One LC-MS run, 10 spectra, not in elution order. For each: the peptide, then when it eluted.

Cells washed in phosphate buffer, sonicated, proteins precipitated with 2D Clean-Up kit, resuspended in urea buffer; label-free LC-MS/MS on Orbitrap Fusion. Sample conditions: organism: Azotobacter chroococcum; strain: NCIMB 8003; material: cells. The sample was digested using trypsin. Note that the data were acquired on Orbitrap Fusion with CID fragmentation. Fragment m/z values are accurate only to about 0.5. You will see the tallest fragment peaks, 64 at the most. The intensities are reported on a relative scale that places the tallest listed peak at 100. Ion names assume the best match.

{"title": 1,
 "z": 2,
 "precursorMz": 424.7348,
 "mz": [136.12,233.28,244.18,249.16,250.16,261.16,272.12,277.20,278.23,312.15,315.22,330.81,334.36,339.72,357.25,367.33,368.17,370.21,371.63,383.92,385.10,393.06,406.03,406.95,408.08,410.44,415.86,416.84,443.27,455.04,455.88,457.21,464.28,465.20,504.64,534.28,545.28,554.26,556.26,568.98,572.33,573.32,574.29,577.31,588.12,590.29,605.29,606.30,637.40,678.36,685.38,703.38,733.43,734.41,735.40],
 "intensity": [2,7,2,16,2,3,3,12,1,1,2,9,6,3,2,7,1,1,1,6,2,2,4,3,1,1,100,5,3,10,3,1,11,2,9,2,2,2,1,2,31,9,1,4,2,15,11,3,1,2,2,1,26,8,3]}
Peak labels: 415.86: precursor-H2O++, 572.33: y5, 733.43: b6, 249.16: a2, 277.20: b2, 605.29: b5, 573.32: y5 M+1, 734.41: b6 M+1, 577.31: a5, 443.27: y4, 606.30: b5 M+1, 685.38: y6, 534.28: b4
Candidates, best first:
- YLEQAKP 0.99
Elution time: 28.1 minutes

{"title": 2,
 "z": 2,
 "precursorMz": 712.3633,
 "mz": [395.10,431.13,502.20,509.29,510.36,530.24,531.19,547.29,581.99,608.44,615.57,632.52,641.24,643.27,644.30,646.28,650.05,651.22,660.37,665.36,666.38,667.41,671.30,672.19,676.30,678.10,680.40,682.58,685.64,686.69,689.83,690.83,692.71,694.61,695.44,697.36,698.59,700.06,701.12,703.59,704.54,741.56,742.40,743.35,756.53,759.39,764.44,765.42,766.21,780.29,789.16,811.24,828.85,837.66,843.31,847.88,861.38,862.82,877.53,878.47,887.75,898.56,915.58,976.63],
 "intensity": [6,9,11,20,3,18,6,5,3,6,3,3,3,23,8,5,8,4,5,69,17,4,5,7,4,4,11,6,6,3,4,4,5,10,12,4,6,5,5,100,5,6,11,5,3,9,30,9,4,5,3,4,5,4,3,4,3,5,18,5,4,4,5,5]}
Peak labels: 703.59: precursor-H2O++, 665.36: y6, 764.44: y7, 643.27: b6-NH3, 509.29: y4, 530.24: b5-NH3, 877.53: y8, 666.38: y6 M+1, 742.40: b7-NH3, 759.39: b7, 431.13: b4-NH3, 765.42: y7 M+1, 644.30: b6-NH3 M+1, 608.44: y5, 531.19: b5-NH3 M+1, 743.35: b7-NH3 M+1, 976.63: y9, 660.37: b6, 878.47: y8 M+1, 547.29: b5, 915.58: b9, 510.36: y4 M+1
Candidates, best first:
- QGDM(ox)VLVGVNYGR 0.99
Elution time: 49.1 minutes

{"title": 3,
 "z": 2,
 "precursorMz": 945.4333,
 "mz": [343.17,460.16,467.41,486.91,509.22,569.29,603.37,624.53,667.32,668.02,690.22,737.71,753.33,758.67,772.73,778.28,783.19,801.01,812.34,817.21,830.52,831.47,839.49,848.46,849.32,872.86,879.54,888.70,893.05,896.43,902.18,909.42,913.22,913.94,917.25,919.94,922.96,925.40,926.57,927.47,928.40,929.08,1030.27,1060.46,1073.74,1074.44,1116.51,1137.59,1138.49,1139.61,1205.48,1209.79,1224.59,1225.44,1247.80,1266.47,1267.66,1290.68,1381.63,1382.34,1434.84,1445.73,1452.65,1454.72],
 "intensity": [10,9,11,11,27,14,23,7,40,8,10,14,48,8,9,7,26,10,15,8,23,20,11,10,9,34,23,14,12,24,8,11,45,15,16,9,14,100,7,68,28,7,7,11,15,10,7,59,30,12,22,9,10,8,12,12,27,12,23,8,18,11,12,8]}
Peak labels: 1137.59: y10, 753.33: b7, 667.32: y5, 872.86: b16++, 1138.49: y10 M+1, 509.22: b5, 896.43: y7, 1381.63: y12, 1205.48: b12-H2O, 569.29: y10++, 1266.47: y11, 1452.65: y13, 909.42: a9, 848.46: y15++, 778.28: y6-NH3
Candidates, best first:
- GHNEADEPSGTQPLM(ox)YK 0.99
Elution time: 32.2 minutes

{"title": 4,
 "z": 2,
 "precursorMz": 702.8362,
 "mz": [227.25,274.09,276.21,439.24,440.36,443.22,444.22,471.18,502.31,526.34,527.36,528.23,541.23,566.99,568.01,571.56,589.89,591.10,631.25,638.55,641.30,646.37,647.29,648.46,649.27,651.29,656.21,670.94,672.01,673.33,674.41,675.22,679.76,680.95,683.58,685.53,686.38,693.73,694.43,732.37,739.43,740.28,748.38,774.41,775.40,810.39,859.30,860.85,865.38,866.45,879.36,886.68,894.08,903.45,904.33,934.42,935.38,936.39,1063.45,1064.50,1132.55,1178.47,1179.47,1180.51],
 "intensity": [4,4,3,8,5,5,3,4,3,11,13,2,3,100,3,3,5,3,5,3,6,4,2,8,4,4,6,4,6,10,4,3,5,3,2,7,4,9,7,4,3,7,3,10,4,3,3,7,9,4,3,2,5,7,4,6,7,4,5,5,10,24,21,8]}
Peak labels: 1178.47: y9, 1179.47: y9 M+1, 526.34: y4, 673.33: y5, 774.41: y6, 693.73: precursor-H2O++, 439.24: y3, 934.42: y7, 631.25: b5, 1063.45: y8, 443.22: a4, 775.40: y6 M+1, 674.41: y5 M+1, 732.37: b6, 227.25: b2, 471.18: b4, 276.21: y2, 879.36: b7
Candidates, best first:
- LIDEC(cam)TFSYTR 0.99
Elution time: 52.1 minutes

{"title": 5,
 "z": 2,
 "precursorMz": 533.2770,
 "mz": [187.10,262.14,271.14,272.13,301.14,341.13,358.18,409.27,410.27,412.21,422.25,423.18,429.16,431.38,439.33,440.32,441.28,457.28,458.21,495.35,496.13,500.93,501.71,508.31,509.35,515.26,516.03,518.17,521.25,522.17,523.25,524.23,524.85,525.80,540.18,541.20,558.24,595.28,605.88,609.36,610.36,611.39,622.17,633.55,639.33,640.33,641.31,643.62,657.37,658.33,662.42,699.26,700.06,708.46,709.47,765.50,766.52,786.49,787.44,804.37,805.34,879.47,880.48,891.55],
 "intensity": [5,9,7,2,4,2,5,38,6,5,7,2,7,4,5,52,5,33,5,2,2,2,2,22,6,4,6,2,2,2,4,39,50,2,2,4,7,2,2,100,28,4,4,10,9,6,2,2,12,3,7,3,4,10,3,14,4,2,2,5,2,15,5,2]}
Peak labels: 609.36: y5, 440.32: y8++, 524.23: precursor-H2O++, 409.27: y3, 457.28: b5, 610.36: y5 M+1, 508.31: y4, 879.47: y8, 765.50: y7, 657.37: b7, 708.46: y6, 262.14: y2, 639.33: b7-H2O, 558.24: b6, 410.27: y3 M+1, 509.35: y4 M+1, 187.10: b2, 358.18: b4, 880.48: y8 M+1, 458.21: b5 M+1, 804.37: b8, 766.52: y7 M+1, 301.14: b3, 541.20: b6-NH3, 709.47: y6 M+1, 658.33: b7 M+1, 540.18: b6-H2O, 787.44: b8-NH3, 805.34: b8 M+1, 341.13: b4-NH3
Candidates, best first:
- GENGVTVFSR 0.99
Elution time: 39.5 minutes

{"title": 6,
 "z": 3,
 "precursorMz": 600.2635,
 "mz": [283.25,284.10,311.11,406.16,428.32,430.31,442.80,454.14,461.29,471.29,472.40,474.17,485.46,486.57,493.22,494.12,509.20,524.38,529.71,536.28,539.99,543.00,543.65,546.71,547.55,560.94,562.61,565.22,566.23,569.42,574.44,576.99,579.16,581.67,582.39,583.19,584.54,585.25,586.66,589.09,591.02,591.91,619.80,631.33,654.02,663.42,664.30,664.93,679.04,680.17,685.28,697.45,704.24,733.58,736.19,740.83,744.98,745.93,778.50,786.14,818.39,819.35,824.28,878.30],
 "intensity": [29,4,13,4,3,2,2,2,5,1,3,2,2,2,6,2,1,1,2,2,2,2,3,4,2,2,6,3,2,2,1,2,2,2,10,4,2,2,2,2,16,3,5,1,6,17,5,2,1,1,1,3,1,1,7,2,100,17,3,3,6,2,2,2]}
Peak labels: 744.98: y14++, 663.42: y13++, 311.11: b2, 818.39: y15++, 493.22: y5, 461.29: y9++, 619.80: y12++, 406.16: y4, 697.45: b12++, 474.17: b3, 494.12: y5 M+1
Candidates, best first:
- YFYSDSDGKNESSSGR 0.99
Elution time: 28.9 minutes

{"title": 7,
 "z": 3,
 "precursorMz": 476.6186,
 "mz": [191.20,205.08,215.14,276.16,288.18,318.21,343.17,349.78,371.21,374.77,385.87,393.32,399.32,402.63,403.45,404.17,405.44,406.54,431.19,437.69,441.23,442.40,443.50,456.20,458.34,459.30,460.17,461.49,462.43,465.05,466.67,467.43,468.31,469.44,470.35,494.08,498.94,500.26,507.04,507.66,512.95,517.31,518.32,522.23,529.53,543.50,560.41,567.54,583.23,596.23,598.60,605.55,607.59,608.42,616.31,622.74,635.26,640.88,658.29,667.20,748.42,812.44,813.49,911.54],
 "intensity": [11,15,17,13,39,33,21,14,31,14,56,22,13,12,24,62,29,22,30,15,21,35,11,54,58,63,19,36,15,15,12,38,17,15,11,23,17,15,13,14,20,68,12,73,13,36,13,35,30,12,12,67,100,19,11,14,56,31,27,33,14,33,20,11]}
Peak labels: 607.59: y10++, 517.31: y4, 404.17: y3, 456.20: b8++, 543.50: y9++, 442.40: b4, 812.44: b7, 405.44: y10+++, 494.08: y8++, 343.17: b3, 512.95: b9++, 813.49: b7 M+1, 215.14: b2, 500.26: y4-NH3, 276.16: y2, 518.32: y4 M+1, 443.50: b4 M+1, 911.54: b8, 616.31: y5
Candidates, best first:
- DVQVLKEVLQTR 0.99
Elution time: 59.0 minutes

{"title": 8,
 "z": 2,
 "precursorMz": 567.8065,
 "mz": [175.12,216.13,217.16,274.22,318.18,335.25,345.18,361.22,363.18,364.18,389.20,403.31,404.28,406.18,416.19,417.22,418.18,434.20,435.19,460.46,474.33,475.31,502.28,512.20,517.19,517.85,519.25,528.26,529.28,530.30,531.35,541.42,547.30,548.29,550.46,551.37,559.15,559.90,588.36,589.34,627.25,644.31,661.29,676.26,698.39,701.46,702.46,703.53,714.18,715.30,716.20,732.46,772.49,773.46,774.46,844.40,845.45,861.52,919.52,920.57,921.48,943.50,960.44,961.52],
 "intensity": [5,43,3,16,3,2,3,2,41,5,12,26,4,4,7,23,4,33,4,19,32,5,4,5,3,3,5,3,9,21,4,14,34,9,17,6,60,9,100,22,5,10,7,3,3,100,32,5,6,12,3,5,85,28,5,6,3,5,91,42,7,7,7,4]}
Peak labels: 701.46: y6, 588.36: y5, 919.52: y8, 772.49: y7, 559.15: precursor-H2O++, 216.13: b2, 920.57: y8 M+1, 363.18: b3, 547.30: b5, 434.20: b4, 474.33: y4, 702.46: y6 M+1, 773.46: y7 M+1, 403.31: y3, 417.22: b4-NH3, 589.34: y5 M+1, 530.30: b5-NH3, 460.46: y8++, 274.22: y2, 715.30: b7-NH3, 644.31: b6-NH3, 529.28: b5-H2O, 548.29: b5 M+1, 661.29: b6, 960.44: b9, 943.50: b9-NH3, 416.19: b4-H2O, 844.40: b8-NH3, 732.46: b7, 175.12: y1, 475.31: y4 M+1, 364.18: b3 M+1, 861.52: b8, 435.19: b4 M+1, 418.18: b4-NH3 M+1, 406.18: a4, 404.28: y3 M+1, 961.52: b9 M+1, 531.35: b5-NH3 M+1, 345.18: b3-H2O, 716.20: b7-NH3 M+1, 845.45: b8-NH3 M+1, 335.25: a3
Candidates, best first:
- TNFALNAEVR 0.99
Elution time: 45.5 minutes

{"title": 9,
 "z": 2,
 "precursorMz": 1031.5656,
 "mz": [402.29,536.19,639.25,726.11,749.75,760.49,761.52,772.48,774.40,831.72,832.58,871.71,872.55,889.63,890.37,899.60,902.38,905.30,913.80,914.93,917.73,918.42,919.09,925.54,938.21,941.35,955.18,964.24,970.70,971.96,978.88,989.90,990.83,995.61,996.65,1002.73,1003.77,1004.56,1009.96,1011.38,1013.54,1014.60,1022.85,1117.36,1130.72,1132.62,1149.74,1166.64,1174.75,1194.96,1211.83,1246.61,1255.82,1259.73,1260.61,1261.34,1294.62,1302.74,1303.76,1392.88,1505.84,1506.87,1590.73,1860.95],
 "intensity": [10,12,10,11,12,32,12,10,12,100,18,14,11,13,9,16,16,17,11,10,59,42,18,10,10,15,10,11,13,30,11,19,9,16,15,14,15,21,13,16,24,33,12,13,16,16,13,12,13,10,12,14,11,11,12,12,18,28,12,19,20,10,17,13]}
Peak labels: 831.72: y14++, 917.73: y16++, 760.49: y7, 1302.74: b11, 1505.84: y13, 1392.88: y12, 1130.72: y10, 1002.73: y9, 889.63: y8, 1303.76: b11 M+1, 1022.85: precursor-H2O++, 761.52: y7 M+1, 1506.87: y13 M+1, 402.29: y3
Candidates, best first:
- VEGDRLVYQLESTVAQVR 0.99
Elution time: 71.2 minutes

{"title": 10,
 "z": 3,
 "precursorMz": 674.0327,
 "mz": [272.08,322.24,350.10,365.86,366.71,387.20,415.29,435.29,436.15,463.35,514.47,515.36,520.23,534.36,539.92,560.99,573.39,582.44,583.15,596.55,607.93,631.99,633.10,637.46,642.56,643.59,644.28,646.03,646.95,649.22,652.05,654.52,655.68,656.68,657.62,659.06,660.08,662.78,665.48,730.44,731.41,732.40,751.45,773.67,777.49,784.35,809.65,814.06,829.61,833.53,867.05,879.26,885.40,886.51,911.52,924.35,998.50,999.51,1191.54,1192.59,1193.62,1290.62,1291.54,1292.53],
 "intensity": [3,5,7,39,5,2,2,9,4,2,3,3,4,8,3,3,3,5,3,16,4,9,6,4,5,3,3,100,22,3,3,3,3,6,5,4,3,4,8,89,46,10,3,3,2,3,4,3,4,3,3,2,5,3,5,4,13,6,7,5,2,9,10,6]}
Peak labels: 646.03: b11++, 730.44: y6, 731.41: y6 M+1, 365.86: y6++, 596.55: b10++, 435.29: y3, 1290.62: b11, 534.36: y4, 1191.54: b10, 1192.59: b10 M+1, 829.61: y7, 520.23: b4, 924.35: b7, 649.22: b5, 415.29: y7++
Candidates, best first:
- VYQEEQFGPLVPVVPYR 0.99
Elution time: 73.4 minutes